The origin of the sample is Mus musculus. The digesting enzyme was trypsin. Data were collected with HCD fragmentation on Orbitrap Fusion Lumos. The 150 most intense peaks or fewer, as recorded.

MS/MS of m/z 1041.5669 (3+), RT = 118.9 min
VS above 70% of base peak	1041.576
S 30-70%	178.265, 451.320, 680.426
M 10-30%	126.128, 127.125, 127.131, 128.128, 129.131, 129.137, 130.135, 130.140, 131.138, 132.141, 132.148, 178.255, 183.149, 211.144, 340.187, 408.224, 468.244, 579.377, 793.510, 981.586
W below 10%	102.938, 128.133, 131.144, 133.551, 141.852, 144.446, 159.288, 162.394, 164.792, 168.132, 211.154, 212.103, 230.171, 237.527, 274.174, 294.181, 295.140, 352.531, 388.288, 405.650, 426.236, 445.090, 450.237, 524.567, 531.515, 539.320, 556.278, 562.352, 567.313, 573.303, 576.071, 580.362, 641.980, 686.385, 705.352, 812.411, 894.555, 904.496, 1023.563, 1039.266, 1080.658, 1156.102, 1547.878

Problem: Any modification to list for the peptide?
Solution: Yes, it has a TMTpro tag on K25.

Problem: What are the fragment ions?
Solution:
| m/z | ion |
|---|---|
| 451.32 | y1 |
| 579.38 | y2 |
| 680.43 | y3 |
| 793.51 | y4 |
| 894.56 | y5 |
| 981.59 | y6 |
| 1080.66 | y7 |
| 1547.88 | y11 |
| 212.10 | b2 |
| 426.24 | b4 |
| 573.30 | b5 |
| 686.39 | b6 |
| 904.50 | b8 |
| 562.35 | y2-NH3 |
| 295.14 | b3-H2O |
| 408.22 | b4-H2O |
| 556.28 | b5-NH3 |
| 1041.58 | prec^3 |
| 183.15 | internal-IP-CO |
| 211.14 | internal-IP |
| 340.19 | internal-PLE |
| 468.24 | internal-PLEQ |
| 567.31 | internal-PLEQV |
| 126.13 | reporter ion |
| 127.13 | reporter ion |
| 127.13 | reporter ion |
| 128.13 | reporter ion |
| 128.13 | reporter ion |
| 129.13 | reporter ion |
| 129.14 | reporter ion |
| 130.14 | reporter ion |
| 130.14 | reporter ion |
| 131.14 | reporter ion |
| 131.14 | reporter ion |
| 132.14 | reporter ion |
| 132.15 | reporter ion |

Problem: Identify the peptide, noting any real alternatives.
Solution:
* NPTLFIFAENDTVIPLEQVSTLTQK[TMTpro], probability 99%

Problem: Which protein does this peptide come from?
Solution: Carboxymethylenebutenolidase homolog (Cmbl, Q8R1G2), residues 169 to 193.